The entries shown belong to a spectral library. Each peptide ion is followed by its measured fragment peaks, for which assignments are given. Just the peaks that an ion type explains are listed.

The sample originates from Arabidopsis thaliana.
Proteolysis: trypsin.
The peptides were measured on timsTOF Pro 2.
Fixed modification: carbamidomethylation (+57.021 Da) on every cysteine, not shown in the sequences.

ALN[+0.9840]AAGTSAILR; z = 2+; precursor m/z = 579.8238
m=288.206 h=66 [y2]
m=442.236 h=40 [b5]
m=487.767 h=263 [y10++]
m=544.305 h=79 [y11++]
m=559.356 h=40 [y5]
m=570.819 h=105 [parent-H2O++]
m=660.409 h=191 [y6]
m=717.423 h=652 [y7]
m=788.460 h=999 [y8]
m=974.521 h=994 [y10]
Probability: 85%

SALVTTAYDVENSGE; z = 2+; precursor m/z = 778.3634
m=389.138 h=187 [y4-NH3]
m=406.163 h=180 [y4]
m=472.275 h=518 [b5]
m=517.199 h=228 [y5-H2O]
m=555.310 h=441 [b6-H2O]
m=573.334 h=213 [b6]
m=626.351 h=999 [b7-H2O]
m=634.264 h=619 [y6]
m=644.360 h=380 [b7]
m=749.295 h=217 [y7]
m=789.417 h=228 [b8-H2O]
m=807.430 h=308 [b8]
m=912.362 h=832 [y8]
m=922.452 h=687 [b9]
m=1003.506 h=284 [b10-H2O]
m=1067.416 h=292 [y10-NH3]
m=1185.486 h=532 [y11]
Probability: 99%

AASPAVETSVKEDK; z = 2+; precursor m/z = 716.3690
m=262.144 h=82 [y2]
m=327.165 h=45 [b4]
m=391.186 h=66 [y3]
m=398.209 h=55 [b5]
m=472.242 h=25 [int. VKED]
m=479.262 h=57 [b6-H2O]
m=519.271 h=43 [y4]
m=601.815 h=999 [y11++]
m=618.348 h=22 [y5]
m=636.824 h=78 [y12-NH3++]
m=680.853 h=118 [y13++]
m=705.370 h=25 [y6]
m=727.352 h=26 [b8]
m=788.411 h=14 [y7-H2O]
m=806.425 h=141 [y7]
m=814.390 h=48 [b9]
m=935.466 h=306 [y8]
m=1034.538 h=122 [y9]
m=1105.571 h=11 [y10]
m=1170.612 h=24 [b12]
m=1202.618 h=220 [y11]
m=1289.655 h=758 [y12]
m=1431.723 h=664 [parent]
Probability: 99%